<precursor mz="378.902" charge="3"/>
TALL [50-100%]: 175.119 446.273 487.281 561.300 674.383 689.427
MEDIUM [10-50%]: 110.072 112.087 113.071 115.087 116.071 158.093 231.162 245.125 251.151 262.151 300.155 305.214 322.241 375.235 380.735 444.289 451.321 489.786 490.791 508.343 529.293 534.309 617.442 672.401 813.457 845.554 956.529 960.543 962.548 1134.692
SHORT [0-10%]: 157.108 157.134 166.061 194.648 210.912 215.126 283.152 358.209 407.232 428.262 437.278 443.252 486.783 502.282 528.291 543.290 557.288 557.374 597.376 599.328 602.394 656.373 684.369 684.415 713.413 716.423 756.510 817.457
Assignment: [TMTpro]-RLDALSR
Probability correct: 99%
PTMs: a TMTpro tag on the N-terminus
From protein: Retinaldehyde dehydrogenase 3 (ALDH1A3, P47895)
Position in protein: 90-96
Precursor neutral mass: 1133.684 Da
Residues whose order the peaks leave open: none
Peak identities:
446.273,y4+
175.119,y1+
689.427,b3+
674.383,y6+
561.300,y5+
1134.692,prec+
245.125,y2-NH3+
158.093,y1-NH3+
112.087,immonium R-NH3
262.151,y2+
375.235,y3+
305.214,intact tag
231.162,b1++
672.401,b3-NH3+
380.735,b4++
300.155,internal-LDA
428.262,y4-H2O+
358.209,y3-NH3+
543.290,y5-H2O+
437.278,b5++
557.374,b2-NH3+
656.373,y6-H2O+
215.126,y4-NH3++
157.108,y1-H2O+

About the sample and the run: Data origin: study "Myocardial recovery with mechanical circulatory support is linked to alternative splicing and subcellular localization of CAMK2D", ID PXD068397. Species sampled: Homo sapiens. Protease for the digest: trypsin. The mass spectrometer was Q Exactive HF-X. These are deconvoluted peaks, so an ion of higher charge, the precursor included, can appear at its 1+ m/z.